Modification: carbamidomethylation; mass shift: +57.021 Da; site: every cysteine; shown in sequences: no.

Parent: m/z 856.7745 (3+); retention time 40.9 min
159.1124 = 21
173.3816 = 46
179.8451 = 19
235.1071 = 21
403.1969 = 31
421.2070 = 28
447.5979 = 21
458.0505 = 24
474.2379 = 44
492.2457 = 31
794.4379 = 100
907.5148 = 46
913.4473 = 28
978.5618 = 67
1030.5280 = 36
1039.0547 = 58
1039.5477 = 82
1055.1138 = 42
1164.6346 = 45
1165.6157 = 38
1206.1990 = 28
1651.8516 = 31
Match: SVYAAPVTQSASNQWAINFTLTAK
Assignment confidence: 90%
Modified residues: none
Precursor mass error: -0.1 ppm
Share of listed intensity explained: 72%
Backbone bonds with an ion: 7 of 23
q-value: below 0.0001
Protein: Protein translocase subunit SecD (secD, A0A0D8FXC6)
Residues: 196-219
Measured neutral mass: 2567.302 Da
What each peak is: 794.4379 is y7 | 1039.5477 is y19²⁺ iso1 | 978.5618 is y9 | 1039.0547 is y19²⁺ | 907.5148 is y8 | 1164.6346 is y10 | 474.2379 is b5-H2O | 1030.5280 is y19-NH3²⁺ | 403.1969 is b4-H2O | 1651.8516 is y15 | 492.2457 is b5 | 421.2070 is b4 | 235.1071 is int YA | 159.1124 is a2

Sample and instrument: The origin of the sample is Ferrimicrobium acidiphilum DSM 19497. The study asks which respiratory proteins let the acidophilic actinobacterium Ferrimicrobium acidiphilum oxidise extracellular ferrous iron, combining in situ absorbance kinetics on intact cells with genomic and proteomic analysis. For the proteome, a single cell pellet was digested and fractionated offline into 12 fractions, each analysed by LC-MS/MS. Sample conditions: strain: DSM 19497; material: cells. The protease used was trypsin. Tandem mass spectra were obtained on Orbitrap Fusion by means of HCD fragmentation.